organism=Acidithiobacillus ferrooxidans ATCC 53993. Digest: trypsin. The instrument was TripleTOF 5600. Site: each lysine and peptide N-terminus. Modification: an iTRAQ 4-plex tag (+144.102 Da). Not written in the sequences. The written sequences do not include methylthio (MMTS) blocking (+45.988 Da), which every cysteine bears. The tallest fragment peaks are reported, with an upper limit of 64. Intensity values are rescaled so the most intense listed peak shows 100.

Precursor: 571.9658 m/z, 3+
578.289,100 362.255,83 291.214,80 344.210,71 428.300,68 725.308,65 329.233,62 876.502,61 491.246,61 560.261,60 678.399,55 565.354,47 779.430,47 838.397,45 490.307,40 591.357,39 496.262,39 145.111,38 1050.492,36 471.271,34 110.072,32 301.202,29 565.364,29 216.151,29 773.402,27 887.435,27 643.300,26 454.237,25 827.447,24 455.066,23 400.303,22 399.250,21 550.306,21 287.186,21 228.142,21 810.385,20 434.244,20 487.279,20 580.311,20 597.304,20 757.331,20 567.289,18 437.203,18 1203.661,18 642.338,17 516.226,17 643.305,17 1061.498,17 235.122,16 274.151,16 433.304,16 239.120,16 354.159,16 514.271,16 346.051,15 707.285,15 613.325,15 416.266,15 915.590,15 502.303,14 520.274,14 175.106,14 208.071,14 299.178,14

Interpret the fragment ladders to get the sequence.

With a charge of 3+, the precursor at m/z 571.9658 amounts to 1712.876 Da as a neutral molecule.

Here is the y series, read from the C-terminus and starting from water plus a proton (19.018):
y1 291.214: +272.196 = K(+144.10)
y2 362.255: +71.041 = A
y? 490.307: +128.052 = a gap (could be Q, or A + G, in either order)
y? 591.357: +101.050 = T
y? 678.399: +87.042 = S
y? 779.430: +101.031 = T
y? 876.502: +97.072 = P
The whole peptide (MH+) lies 837.38 above the last y ion, matching an unresolved gap

b ions read from the N-terminal end; the starting point is a proton (1.007):
b1 216.151: +215.144 = A with the terminal +144.10
b2 287.186: +71.035 = A
b3 344.210: +57.024 = G
b4 491.246: +147.036 = M(+15.99)
b6 725.308: +234.062 = a gap (could be M(+15.99) + S, in either order)
b7 838.397: +113.089 = L/I

Partial sequence: AAGM[Oxidation]<234.062>LPTST<128.052>AK. Leu and Ile weigh the same, so both are written L.

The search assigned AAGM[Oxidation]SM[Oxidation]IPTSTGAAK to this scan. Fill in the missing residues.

SM[Oxidation] accounts for the 234.062 gap (calc. 234.067).
GA accounts for the 128.052 gap (calc. 128.059).
Total: 1712.868 Da calculated, 1712.876 Da from the precursor.

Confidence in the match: near certain, 99%
Identified fragments:
145.111 → cleaved tag
216.151 → b1
287.186 → b2
291.214 → y1
344.210 → b3
362.255 → y2
416.266 → y3-NH3
490.307 → y4
491.246 → b4
560.261 → b5-H2O
591.357 → y5
678.399 → y6
707.285 → b6-H2O
725.308 → b6
779.430 → y7
838.397 → b7
876.502 → y8